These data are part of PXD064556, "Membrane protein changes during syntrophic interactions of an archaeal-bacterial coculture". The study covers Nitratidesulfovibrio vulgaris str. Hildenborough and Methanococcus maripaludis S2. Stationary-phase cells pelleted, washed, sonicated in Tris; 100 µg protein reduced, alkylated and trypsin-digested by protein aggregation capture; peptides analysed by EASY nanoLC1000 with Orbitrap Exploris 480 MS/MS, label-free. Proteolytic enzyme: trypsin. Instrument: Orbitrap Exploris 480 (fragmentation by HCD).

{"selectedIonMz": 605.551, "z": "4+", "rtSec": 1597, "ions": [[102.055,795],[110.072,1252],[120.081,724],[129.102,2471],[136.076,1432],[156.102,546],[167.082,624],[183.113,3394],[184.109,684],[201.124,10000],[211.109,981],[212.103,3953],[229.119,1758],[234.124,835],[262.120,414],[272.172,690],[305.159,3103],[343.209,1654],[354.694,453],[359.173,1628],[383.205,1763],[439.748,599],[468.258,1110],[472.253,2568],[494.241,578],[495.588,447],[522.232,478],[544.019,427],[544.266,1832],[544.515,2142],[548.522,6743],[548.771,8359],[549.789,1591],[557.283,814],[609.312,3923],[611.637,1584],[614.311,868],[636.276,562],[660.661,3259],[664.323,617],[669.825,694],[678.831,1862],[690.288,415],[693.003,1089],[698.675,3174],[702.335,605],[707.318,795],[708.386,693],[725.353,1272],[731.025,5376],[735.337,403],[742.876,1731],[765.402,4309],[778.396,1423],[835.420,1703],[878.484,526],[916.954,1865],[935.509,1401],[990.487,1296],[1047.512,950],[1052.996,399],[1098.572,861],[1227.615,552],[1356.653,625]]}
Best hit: EVPNFYNAKEEYGIGVHEAPR
Estimated confidence: 0.99
Mods: none
Theoretical neutral mass: 2418.1604 Da
Share of listed intensity explained: 85%
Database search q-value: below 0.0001
Source protein: Coenzyme F420 hydrogenase subunit alpha (HNP90_000208, A0A7J9PEZ3)
Position in protein: 318-338
Species: Methanococcus maripaludis
Observed mass: 2418.175 Da
Residues the ladder does not order: E1-V2, P20-R21
Peak assignments:
- a1, 102.055
- immonium H, 110.072
- immonium F, 120.081
- immonium Y, 136.076
- int PN-CO, 184.109
- a2, 201.124
- b2-H2O, 211.109
- int PN, 212.103
- b2, 229.119
- int NF-CO, 234.124
- int NF, 262.120
- y2, 272.172
- y5++, 305.159
- y3, 343.209
- y6++, 354.694
- int PNF, 359.173
- y7++, 383.205
- y8++, 439.748
- y9++, 468.258
- y4, 472.253
- y13+++, 495.588
- int PNFY, 522.232
- y19++++, 548.522
- y19++++ 13C, 548.771
- y10++, 549.789
- y15+++, 557.283
- y5, 609.312
- y16+++, 611.637
- y11++, 614.311
- int PNFYN, 636.276
- y17+++, 660.661
- y12-H2O++, 669.825
- y12++, 678.831
- y18+++, 698.675
- int PNFYNA, 707.318
- y6, 708.386
- y19+++, 731.025
- y13++, 742.876
- y7, 765.402
- y14++, 778.396
- y15++, 835.420
- y8, 878.484
- y16++, 916.954
- y9, 935.509
- y17++, 990.487
- y18++, 1047.512
- y10, 1098.572
- y11, 1227.615
- y12, 1356.653